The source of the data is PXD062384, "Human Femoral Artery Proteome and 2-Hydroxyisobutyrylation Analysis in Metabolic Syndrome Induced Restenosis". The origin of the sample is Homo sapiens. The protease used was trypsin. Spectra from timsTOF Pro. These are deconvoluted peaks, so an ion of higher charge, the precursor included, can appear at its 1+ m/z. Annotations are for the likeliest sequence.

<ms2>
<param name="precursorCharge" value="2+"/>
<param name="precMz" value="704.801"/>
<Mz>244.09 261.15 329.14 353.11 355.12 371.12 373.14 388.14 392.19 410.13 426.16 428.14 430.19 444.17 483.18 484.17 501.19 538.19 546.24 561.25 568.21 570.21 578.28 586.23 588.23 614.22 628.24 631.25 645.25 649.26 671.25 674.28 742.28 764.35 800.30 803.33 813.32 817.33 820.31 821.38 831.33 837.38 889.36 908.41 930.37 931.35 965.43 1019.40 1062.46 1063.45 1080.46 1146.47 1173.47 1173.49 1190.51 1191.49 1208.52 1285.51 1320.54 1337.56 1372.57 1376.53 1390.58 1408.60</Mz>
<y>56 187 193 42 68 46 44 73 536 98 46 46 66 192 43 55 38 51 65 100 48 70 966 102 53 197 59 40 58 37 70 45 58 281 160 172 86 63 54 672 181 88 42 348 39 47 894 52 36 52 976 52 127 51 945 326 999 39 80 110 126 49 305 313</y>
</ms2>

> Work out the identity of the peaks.
| m/z | ion |
|---|---|
| 261.15 | y2 |
| 392.19 | y3 |
| 578.28 | y4 |
| 764.35 | y5 |
| 821.38 | y6 |
| 908.41 | y7 |
| 965.43 | y8 |
| 1080.46 | y9 |
| 1208.52 | y10 |
| 1337.56 | y11 |
| 329.14 | b3 |
| 444.17 | b4 |
| 501.19 | b5 |
| 588.23 | b6 |
| 645.25 | b7 |
| 831.33 | b8 |
| 561.25 | y4-NH3 |
| 1062.46 | y9-H2O |
| 1190.51 | y10-H2O |
| 1191.49 | y10-NH3 |
| 1320.54 | y11-NH3 |
| 426.16 | b4-H2O |
| 483.18 | b5-H2O |
| 484.17 | b5-NH3 |
| 570.21 | b6-H2O |
| 813.32 | b8-H2O |
| 803.33 | a8 |
| 1408.60 | precursor |
| 355.12 | int EQD-H2O |
| 373.14 | int EQD |
| 388.14 | int QDGS |
| 430.19 | int GWW |

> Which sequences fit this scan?
AEQDGSGWWMNK - firm